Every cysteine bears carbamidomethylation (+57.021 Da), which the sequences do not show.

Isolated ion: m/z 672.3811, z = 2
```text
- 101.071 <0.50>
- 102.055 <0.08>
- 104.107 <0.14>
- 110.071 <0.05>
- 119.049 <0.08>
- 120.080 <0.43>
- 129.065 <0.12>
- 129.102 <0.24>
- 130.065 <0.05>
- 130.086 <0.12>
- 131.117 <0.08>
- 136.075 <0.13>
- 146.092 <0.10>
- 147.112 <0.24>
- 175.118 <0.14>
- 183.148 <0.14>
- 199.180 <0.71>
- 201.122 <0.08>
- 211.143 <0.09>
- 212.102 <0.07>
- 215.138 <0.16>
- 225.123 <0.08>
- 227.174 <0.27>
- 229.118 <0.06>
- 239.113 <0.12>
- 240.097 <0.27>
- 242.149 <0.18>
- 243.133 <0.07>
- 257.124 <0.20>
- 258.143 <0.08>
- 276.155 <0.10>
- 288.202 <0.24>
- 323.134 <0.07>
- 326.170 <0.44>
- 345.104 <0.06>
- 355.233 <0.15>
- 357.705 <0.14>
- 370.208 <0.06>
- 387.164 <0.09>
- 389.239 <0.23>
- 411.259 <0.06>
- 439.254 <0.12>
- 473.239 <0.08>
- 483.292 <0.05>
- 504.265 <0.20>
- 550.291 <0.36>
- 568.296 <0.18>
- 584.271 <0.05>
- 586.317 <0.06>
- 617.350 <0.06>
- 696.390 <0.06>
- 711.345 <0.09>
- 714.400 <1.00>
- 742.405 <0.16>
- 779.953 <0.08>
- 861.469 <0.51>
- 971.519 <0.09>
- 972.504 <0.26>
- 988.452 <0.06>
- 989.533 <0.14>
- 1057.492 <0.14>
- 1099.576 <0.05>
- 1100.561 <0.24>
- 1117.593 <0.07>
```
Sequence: LLQQFPLDLEK
Match probability: 0.99
Not ruled out: none
Formula: C63H102N14O18; Monoisotopic mass: 1342.7497 Da; Bond coverage: 9 of 10; Protein: Dystrophin (Dmd, P11531); Measured neutral mass: 1342.748 Da; Order not shown by the fragments: none
Identified fragments:
y6	714.400
a2	199.180
y7	861.469
Q immonium	101.071
int(PLD)	326.170
F immonium	120.080
y9-H2O^2+	550.291
b2	227.174
y8-NH3	972.504
y9-NH3	1100.561
y1-H2O	129.102
y1	147.112
y3	389.239
y4	504.265
int(QQ)	257.124
int(LQ)	242.149
int(PLDLE)	568.296
int(LE-CO)	215.138
b3	355.233
int(PL-CO)	183.148
y6^2+	357.705
y8	989.533
int(PLDL)	439.254
y1-NH3	130.086
y2	276.155
y8-H2O	971.519
int(PL)	211.143
int(LE-H2O)	225.123
int(LD-CO)	201.122
E immonium	102.055
y2-H2O	258.143
int(FPLD)	473.239
int(LE)	243.133
y9	1117.593
int(LD)	229.118
y6-H2O	696.390
int(LQQ)	370.208
y5	617.350
b4	483.292
y9-H2O	1099.576

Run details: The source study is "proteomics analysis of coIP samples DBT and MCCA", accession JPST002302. Organism: Mus musculus. Proteins were cut into peptides with trypsin. The instrument was Q Exactive, and the fragmentation method was HCD.